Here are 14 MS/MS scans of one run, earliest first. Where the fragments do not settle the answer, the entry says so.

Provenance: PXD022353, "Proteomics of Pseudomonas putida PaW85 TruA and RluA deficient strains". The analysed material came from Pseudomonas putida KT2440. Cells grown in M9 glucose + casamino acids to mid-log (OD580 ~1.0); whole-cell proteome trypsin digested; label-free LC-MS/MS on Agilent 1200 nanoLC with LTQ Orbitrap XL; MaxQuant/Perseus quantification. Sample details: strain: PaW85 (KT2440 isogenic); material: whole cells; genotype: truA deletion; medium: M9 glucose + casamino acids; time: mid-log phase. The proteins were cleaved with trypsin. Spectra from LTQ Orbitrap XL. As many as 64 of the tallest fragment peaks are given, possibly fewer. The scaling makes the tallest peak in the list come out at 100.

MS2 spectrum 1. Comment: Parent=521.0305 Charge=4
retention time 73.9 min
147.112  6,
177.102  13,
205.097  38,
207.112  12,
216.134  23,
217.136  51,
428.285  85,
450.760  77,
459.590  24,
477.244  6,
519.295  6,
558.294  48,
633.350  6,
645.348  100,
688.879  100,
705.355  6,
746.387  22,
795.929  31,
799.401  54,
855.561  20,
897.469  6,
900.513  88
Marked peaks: y1 = 147.112 | y6 = 633.350 | y9 = 900.513 | y9²⁺ = 450.760 | y10²⁺ = 519.295 | y13²⁺ = 688.879 | y13³⁺ = 459.590 | y14²⁺ = 746.387 | y15²⁺ = 795.929 | y19³⁺ = 645.348 | b2 = 205.097 | b7 = 705.355 | a2 = 177.102 | internal SK = 216.134 | internal PLEH = 477.244
Candidate peptides:
#1 FGASKVDPLEHPAVKEASAK, 0.90

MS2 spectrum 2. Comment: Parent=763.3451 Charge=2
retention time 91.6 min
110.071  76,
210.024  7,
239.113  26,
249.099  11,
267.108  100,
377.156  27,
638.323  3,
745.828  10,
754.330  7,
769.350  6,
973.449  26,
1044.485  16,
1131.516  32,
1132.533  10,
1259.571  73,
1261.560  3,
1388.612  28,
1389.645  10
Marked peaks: y6 = 638.323 | y7 = 769.350 | y9 = 973.449 | y10 = 1044.485 | y11 = 1131.516 | y12 = 1259.571 | y13 = 1388.612 | b2 = 267.108 | b2-H2O = 249.099 | b3-H2O = 377.156 | a2 = 239.113 | p-H2O²⁺ = 754.330 | imm(H) = 110.071
Candidate peptides:
#1 HEQSAGFMAATYGR, 0.90

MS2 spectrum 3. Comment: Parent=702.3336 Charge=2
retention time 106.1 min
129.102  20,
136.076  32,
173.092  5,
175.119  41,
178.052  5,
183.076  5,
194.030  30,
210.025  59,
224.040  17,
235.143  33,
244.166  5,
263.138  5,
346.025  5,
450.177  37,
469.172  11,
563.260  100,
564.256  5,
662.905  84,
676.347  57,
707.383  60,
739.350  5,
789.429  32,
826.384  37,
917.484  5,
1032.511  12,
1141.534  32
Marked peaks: y1 = 175.119 | y3 = 450.177 | y4 = 563.260 | y5 = 676.347 | y6 = 789.429 | y7 = 917.484 | y8 = 1032.511 | b2-H2O = 183.076 | b5-H2O = 469.172 | a2 = 173.092
Candidate peptides:
#1 EAGNDQLILC[Carbamidomethyl]DR, 0.99

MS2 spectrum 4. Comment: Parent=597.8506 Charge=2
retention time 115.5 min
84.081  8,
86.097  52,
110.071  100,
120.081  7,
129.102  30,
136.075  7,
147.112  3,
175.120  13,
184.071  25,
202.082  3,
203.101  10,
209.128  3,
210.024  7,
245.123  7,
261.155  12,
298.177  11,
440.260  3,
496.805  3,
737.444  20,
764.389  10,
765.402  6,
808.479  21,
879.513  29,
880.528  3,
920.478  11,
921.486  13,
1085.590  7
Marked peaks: y1 = 175.120 | y7 = 737.444 | y8 = 808.479 | y9 = 879.513 | y9²⁺ = 440.260 | y10²⁺ = 496.805 | b2 = 203.101 | b3-H2O = 298.177 | imm(L/I) = 86.097 | imm(H) = 110.071
Candidate peptides:
#1 TTIAAGLLHAAR, 0.90

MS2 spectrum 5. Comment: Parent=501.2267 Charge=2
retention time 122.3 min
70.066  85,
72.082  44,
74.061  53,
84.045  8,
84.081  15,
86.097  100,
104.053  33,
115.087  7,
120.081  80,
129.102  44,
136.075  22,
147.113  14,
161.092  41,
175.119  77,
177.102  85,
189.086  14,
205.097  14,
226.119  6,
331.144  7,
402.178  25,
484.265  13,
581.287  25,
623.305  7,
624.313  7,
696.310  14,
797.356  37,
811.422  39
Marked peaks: y1 = 175.119 | y4 = 581.287 | y5 = 696.310 | y6 = 797.356 | b2 = 205.097 | a2 = 177.102 | imm(V) = 72.082 | imm(T) = 74.061 | imm(F) = 120.081
Candidate peptides:
#1 GFTDC[Carbamidomethyl]FVR, 0.98

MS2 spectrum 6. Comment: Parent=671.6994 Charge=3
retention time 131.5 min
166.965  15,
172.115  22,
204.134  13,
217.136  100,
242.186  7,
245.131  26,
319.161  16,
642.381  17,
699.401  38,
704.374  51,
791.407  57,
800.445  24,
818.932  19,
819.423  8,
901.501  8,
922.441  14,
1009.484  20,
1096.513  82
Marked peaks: y2 = 204.134 | y3 = 319.161 | y6 = 642.381 | y7 = 699.401 | y8 = 800.445 | y9 = 901.501 | b2 = 242.186
Candidate peptides:
#1 LKIGNGLEEGTTTGPLIDGK, 0.90
Likely co-fragmented peptide: MLSSMSPSLMTR, 2+, precursor 670.82. Ions: b2 = 245.131 | y6 = 704.374 | y7 = 791.407 | y8 = 922.441 | y9 = 1009.484 | y10 = 1096.513

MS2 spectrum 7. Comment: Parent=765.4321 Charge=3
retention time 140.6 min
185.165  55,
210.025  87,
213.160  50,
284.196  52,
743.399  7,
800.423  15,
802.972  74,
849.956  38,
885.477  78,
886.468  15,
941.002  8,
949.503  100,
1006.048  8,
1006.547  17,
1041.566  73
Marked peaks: y13²⁺ = 743.399 | y14²⁺ = 800.423 | y15²⁺ = 849.956 | y16²⁺ = 885.477 | y17²⁺ = 949.503 | y18²⁺ = 1006.048 | y19²⁺ = 1041.566 | b2 = 213.160 | b3 = 284.196 | a2 = 185.165 | y18²⁺+i = 1006.547
Candidate peptides:
#1 LVALQAVNPSVRDSEIDALRK, 0.90

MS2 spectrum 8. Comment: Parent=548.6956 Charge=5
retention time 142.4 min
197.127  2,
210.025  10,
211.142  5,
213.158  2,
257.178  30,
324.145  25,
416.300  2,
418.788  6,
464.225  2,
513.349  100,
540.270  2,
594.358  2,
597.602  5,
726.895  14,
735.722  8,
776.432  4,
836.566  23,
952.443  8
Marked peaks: y3 = 416.300 | y4 = 513.349 | y4²⁺ = 257.178 | y7 = 836.566 | y7²⁺ = 418.788 | b2 = 213.158 | b14³⁺ = 597.602 | b15²⁺ = 952.443 | internal LP = 211.142 | internal WH = 324.145
Candidate peptides:
#1 VLWHPC[Carbamidomethyl]TQMKDHEQLPLIPIKR, 0.60
#2 none of these, 0.40

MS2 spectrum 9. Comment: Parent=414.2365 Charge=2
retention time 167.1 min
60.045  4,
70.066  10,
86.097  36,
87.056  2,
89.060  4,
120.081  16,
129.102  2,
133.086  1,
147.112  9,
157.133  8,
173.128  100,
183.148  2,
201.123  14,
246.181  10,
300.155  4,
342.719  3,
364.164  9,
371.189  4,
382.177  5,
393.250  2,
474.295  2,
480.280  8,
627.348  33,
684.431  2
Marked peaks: y1 = 147.112 | y2 = 246.181 | y3 = 393.250 | y4 = 480.280 | y5 = 627.348 | b2 = 201.123 | y1-H2O = 129.102 | a1 = 60.045 | a2 = 173.128 | internal FSF-H2O = 364.164 | internal FSF = 382.177 | imm(L/I) = 86.097 | imm(F) = 120.081
Candidate peptides:
#1 SLFSFVK, 0.98

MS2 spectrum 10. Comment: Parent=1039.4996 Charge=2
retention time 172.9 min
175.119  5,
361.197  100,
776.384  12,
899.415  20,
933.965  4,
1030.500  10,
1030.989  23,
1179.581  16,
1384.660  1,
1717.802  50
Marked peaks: y1 = 175.119 | y2 = 361.197 | y10 = 1179.581 | y13²⁺ = 776.384 | y16²⁺ = 933.965 | b8 = 899.415 | b13 = 1384.660 | b16 = 1717.802 | p-H2O²⁺ = 1030.500 | p-NH3²⁺ = 1030.989
Candidate peptides:
#1 NPSIDRTDGISVEFADWR, 0.90

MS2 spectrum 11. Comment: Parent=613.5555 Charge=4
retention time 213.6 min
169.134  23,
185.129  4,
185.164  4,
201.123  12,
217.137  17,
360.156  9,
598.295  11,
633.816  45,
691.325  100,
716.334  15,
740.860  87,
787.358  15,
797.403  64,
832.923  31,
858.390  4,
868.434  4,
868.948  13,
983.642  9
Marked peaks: y10²⁺ = 598.295 | y11²⁺ = 633.816 | y12²⁺ = 691.325 | y13²⁺ = 740.860 | y14²⁺ = 797.403 | y15²⁺ = 832.923 | y16²⁺ = 868.434 | b3 = 360.156 | b6 = 716.334 | b7 = 787.358 | b8 = 858.390 | y2-NH3 = 201.123 | a2 = 217.137 | internal AL = 185.129
Candidate peptides:
#1 LMDLDQAALVDAFDRYTGTHAK, 0.90

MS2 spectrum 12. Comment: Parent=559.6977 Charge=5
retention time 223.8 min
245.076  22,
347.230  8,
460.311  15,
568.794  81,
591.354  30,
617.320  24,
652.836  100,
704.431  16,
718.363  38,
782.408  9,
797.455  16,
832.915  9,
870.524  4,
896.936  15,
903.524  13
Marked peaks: y3 = 347.230 | y4 = 460.311 | y5 = 591.354 | y6 = 704.431 | y8 = 903.524 | b7 = 797.455 | b10²⁺ = 568.794 | b11²⁺ = 617.320 | b12²⁺ = 652.836 | b13²⁺ = 718.363 | b16²⁺ = 896.936 | internal DE = 245.076
Candidate peptides:
#1 RLTQANLHSDPAMIDEVAQLMITVK, 0.90

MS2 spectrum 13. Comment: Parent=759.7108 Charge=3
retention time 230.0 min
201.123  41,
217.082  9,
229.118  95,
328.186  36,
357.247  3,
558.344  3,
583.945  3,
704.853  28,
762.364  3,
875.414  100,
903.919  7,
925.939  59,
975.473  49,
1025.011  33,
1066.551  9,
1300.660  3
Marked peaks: y4 = 558.344 | y12²⁺ = 704.853 | y13²⁺ = 762.364 | y15²⁺ = 875.414 | y16²⁺ = 925.939 | y17²⁺ = 975.473 | y18²⁺ = 1025.011 | b2 = 229.118 | b3 = 328.186 | a2 = 201.123
Candidate peptides:
#1 VEVVTPEDYLGDVMGDLNRR, 0.90

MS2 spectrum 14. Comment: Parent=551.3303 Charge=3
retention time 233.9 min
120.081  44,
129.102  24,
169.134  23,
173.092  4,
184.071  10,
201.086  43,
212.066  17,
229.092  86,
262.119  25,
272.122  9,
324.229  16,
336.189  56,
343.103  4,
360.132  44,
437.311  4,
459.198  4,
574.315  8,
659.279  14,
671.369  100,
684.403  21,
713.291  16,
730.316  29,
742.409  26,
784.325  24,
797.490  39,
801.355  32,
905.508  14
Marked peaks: y5 = 574.315 | y6 = 671.369 | y6²⁺ = 336.189 | y7 = 742.409 | b2 = 262.119 | b6 = 684.403 | b7 = 797.490 | y1-H2O = 129.102 | internal PLL = 324.229 | internal PLLL = 437.311 | imm(F) = 120.081
Candidate peptides:
#1 FNVPLLLIAPGIQEK, 0.90